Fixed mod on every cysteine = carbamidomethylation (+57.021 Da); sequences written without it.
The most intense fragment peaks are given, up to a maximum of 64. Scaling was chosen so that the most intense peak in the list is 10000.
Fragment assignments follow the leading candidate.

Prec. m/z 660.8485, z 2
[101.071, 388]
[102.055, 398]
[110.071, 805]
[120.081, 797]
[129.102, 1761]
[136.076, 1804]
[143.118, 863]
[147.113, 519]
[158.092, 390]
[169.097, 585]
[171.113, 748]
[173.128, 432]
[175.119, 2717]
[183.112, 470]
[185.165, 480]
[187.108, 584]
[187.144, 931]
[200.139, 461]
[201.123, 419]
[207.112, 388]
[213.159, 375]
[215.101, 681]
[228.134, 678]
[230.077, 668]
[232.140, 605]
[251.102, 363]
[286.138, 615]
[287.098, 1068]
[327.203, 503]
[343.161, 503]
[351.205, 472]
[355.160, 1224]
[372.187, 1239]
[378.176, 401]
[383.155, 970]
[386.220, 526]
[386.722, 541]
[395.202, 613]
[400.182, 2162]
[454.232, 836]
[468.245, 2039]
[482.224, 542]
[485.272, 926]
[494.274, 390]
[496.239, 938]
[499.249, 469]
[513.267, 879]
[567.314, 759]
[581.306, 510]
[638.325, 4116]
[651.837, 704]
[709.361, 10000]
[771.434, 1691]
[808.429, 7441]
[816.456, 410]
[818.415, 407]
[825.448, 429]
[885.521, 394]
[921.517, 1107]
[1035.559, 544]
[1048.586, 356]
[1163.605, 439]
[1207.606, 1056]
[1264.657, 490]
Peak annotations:
175.12: y1 +R
232.14: y2 +G
395.20: y3 +Y
494.27: y4 +V
581.31: y5 +S
638.33: y6 +G
709.36: y7 +A
808.43: y8 +V
921.52: y9 +L
1035.56: y10 +N
1207.61: y12 +GD
171.11: b2 +IG
286.14: b3 +D
400.18: b4 +N
513.27: b5 +L
158.09: y1-NH3
378.18: y3-NH3
383.16: b4-NH3
496.24: b5-NH3
143.12: a2
372.19: a4
485.27: a5
651.84: p-H2O++
169.10: int(SV-H2O)
185.17: int(LV-CO)
187.11: int(SV)
200.14: int(NL-CO)
213.16: int(LV)
228.13: int(NL)
230.08: int(DN)
287.10: int(GDN)
327.20: int(NLV)
343.16: int(DNL)
136.08: imm(Y)
Matches:
1. IGDNLVAGSVYGR 0.99
Mods: none
Formula: C57H93N17O19
Error: -0.7 ppm
Share of listed intensity explained: 70%
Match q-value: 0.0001
Residues whose order the peaks leave open: none

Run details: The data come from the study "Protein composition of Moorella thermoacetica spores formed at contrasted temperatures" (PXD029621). The sample is from Moorella thermoacetica ATCC 39073. Recorded for this sample: strain: ATCC 39073; material: spores; treatment: sporulation at 55 °C; medium: meat liver agar; extract: total spore protein extract. Protein digestion was performed with trypsin. Run on Exactive Plus, fragmented with HCD.